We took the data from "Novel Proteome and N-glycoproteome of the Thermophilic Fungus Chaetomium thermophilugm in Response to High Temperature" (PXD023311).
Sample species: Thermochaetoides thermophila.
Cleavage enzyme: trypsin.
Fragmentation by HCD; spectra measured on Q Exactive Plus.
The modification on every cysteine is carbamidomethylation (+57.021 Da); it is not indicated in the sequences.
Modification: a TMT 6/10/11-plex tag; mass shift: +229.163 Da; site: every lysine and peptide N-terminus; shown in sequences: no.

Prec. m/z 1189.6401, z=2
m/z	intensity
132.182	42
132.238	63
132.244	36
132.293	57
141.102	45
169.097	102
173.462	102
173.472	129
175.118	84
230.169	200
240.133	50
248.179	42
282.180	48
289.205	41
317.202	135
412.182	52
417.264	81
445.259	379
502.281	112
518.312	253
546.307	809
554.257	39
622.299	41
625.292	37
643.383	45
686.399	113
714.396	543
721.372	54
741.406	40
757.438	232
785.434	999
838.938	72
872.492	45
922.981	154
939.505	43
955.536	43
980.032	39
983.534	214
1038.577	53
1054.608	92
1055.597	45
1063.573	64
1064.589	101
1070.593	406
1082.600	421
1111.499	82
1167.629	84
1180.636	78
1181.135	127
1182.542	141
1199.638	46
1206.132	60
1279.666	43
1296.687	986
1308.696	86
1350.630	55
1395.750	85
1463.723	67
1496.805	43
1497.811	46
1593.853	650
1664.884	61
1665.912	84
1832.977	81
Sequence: SQTPAAPTVPEPTSAAAAAAALR - 99%
Error: -6.2 ppm
Share of listed intensity explained: 73%
Bonds covered: 13 of 22
Marked peaks:
132.182	42	unassigned
132.238	63	unassigned
132.244	36	unassigned
132.293	57	unassigned
141.102	45	int(PA-CO)
169.097	102	int(PA)
173.462	102	unassigned
173.472	129	unassigned
175.118	84	y1
230.169	200	tag ion
240.133	50	int(PAA)
248.179	42	unassigned
282.180	48	unassigned
289.205	41	a1
317.202	135	b1
412.182	52	unassigned
417.264	81	a2
445.259	379	b2
502.281	112	unassigned
518.312	253	a3
546.307	809	b3
554.257	39	unassigned
622.299	41	unassigned
625.292	37	unassigned
643.383	45	y7
686.399	113	a5
714.396	543	b5
721.372	54	unassigned
741.406	40	unassigned
757.438	232	a6
785.434	999	b6
838.938	72	unassigned
872.492	45	y10
922.981	154	unassigned
939.505	43	unassigned
955.536	43	y11-H2O
980.032	39	unassigned
983.534	214	b8
1038.577	53	unassigned
1054.608	92	a9
1055.597	45	unassigned
1063.573	64	unassigned
1064.589	101	b9-H2O
1070.593	406	y12
1082.600	421	b9
1111.499	82	unassigned
1167.629	84	unassigned
1180.636	78	precursor-H2O++
1181.135	127	precursor-NH3++
1182.542	141	unassigned
1199.638	46	y13
1206.132	60	unassigned
1279.666	43	y14-NH3
1296.687	986	y14
1308.696	86	b11
1350.630	55	unassigned
1395.750	85	y15
1463.723	67	unassigned
1496.805	43	y16
1497.811	46	y16 M+1
1593.853	650	unassigned
1664.884	61	unassigned
1665.912	84	unassigned
1832.977	81	y20